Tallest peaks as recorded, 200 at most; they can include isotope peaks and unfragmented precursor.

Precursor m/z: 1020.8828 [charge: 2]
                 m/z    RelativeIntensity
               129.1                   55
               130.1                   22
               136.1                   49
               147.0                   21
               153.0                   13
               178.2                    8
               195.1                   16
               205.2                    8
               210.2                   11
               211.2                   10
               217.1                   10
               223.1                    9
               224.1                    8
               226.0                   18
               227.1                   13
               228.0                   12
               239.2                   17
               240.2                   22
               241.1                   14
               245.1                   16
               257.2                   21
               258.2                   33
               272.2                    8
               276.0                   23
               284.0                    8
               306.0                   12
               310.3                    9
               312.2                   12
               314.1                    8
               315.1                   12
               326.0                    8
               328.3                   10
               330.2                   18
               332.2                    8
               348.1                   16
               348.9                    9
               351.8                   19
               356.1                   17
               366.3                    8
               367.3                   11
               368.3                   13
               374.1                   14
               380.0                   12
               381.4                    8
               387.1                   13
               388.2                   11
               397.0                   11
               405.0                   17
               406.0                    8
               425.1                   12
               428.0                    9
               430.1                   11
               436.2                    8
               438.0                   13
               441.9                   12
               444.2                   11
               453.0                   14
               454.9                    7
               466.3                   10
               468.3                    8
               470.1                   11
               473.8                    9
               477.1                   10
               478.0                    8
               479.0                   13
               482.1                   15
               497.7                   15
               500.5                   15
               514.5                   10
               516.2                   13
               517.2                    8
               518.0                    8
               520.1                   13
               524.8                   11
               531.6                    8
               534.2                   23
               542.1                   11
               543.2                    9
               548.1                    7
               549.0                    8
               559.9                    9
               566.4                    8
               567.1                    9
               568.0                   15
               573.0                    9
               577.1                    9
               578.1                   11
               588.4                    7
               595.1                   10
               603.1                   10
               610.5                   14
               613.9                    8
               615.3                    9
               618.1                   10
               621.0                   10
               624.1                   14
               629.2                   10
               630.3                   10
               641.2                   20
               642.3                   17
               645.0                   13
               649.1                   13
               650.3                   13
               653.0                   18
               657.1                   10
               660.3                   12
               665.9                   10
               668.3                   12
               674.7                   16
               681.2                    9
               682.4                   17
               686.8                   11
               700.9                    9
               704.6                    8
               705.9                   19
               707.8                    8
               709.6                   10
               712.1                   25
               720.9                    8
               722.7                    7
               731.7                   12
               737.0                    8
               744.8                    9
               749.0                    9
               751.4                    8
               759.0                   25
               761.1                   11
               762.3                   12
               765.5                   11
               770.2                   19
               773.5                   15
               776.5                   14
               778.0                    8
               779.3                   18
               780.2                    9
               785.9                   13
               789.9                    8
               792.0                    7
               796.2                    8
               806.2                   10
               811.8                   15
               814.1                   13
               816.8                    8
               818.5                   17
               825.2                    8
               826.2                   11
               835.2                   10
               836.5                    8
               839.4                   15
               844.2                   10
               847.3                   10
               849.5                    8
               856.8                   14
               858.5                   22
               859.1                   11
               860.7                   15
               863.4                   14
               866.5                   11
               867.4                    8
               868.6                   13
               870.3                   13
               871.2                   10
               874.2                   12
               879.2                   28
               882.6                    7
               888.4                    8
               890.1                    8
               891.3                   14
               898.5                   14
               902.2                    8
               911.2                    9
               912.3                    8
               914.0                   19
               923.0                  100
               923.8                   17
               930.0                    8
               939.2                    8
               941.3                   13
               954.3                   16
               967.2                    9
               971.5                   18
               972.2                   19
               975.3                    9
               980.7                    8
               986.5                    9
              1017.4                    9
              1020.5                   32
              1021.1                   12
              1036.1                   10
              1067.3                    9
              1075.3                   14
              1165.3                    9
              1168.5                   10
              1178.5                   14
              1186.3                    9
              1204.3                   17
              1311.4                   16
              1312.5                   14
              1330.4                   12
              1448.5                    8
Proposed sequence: KKAS(ph)EDES(ph)DLEDEEEK
Conf.: very strong
Also possible: none
Modified residues: phosphorylation on S4 and phosphorylation on S8
Elemental formula: C75H123N19O43P2
Calculated mass: 2039.7497 Da
Precursor mass error: +0.6 ppm
Share of listed intensity explained: 13%
Protein's organism: Mus musculus
Observed mass: 2039.751 Da
Order not shown by the fragments: S4-D9, L10-E11
Labelled peaks: y1-H2O 129.1, y1 147.0, b2-H2O 239.2, b2-NH3 240.2, b2 257.2, y2-H2O 258.2, y2 276.0, b3 328.3, y3 405.0, y4 534.2, b6-H3PO4 641.2, y5 649.1, b7-H3PO4 770.2, y7 891.3, y9-H3PO4 1075.3, y12-H3PO4 1448.5

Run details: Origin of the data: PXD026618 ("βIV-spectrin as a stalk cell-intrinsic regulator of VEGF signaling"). Sample from Mus musculus. Sample details: material: endothelial cells; extract: phosphopeptide enrichment, TiO2. Measurements were performed with Orbitrap Fusion Lumos as the instrument. The fragment scans are low resolution (about ±0.5 m/z).